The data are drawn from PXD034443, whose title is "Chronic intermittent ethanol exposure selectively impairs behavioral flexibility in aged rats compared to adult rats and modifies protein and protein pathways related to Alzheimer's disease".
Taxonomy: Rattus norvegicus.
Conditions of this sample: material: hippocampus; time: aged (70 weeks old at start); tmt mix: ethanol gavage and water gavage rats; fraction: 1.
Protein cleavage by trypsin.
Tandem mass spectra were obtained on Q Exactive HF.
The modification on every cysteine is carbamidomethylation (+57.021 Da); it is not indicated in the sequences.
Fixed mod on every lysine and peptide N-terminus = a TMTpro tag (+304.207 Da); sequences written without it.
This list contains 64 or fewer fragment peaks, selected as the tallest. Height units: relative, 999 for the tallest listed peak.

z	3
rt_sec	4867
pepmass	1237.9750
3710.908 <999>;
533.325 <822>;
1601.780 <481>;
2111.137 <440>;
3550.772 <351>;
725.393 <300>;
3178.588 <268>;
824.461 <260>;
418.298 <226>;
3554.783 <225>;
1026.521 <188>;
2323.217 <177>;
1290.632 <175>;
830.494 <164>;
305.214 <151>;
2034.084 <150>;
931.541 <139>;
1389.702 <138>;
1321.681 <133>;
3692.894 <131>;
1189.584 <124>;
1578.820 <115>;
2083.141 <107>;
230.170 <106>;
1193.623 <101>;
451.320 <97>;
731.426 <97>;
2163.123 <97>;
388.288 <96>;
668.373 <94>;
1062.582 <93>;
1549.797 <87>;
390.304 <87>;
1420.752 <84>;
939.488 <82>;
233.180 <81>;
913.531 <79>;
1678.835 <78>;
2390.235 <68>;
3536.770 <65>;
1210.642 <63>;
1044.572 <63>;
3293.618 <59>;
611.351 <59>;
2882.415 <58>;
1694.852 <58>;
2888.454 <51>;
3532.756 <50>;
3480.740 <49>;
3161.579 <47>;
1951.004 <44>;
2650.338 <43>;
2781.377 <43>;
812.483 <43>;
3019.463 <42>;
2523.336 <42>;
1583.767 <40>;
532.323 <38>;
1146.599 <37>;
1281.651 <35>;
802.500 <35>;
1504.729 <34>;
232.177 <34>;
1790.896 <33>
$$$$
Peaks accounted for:
- 451.320: y1
- 611.351: y2
- 668.373: y3
- 725.393: y4
- 824.461: y5
- 939.488: y6
- 1026.521: y7
- 1189.584: y8
- 1290.632: y9
- 1389.702: y10
- 1504.729: y11
- 1601.780: y12
- 2034.084: y13
- 2163.123: y14
- 2650.338: y18
- 2781.377: y19
- 2882.415: y20
- 418.298: b1
- 533.325: b2
- 731.426: b4
- 830.494: b5
- 931.541: b6
- 1062.582: b7
- 1193.623: b8
- 1321.681: b9
- 1420.752: b10
- 1549.797: b11
- 1678.835: b12
- 2111.137: b13
- 2323.217: b15
- 2523.336: b17
- 2888.454: b20
- 1583.767: y12-H2O
- 3161.579: y23-H2O
- 812.483: b5-H2O
- 913.531: b6-H2O
- 1044.572: b7-H2O
- 390.304: a1
- 802.500: a5
- 2083.141: a13
- 305.214: intact tag
Match: IDPTVTMMQVEEKPDVTYSDVGGCK
Reliability: 99%
Alternatives: nothing close
PTMs: only the fixed ones
Chemical formula: C142[13C]21H266N32[15N]6O52S3
Calculated monoisotopic mass: 3710.9027 Da
Intensity explained: 66%
Bonds covered: 23 of 24
Source protein: 26S proteasome regulatory subunit 7 (Psmc2, Q63347)
Residues: 157-181
Organism: Rattus norvegicus
Precursor neutral mass: 3710.903 Da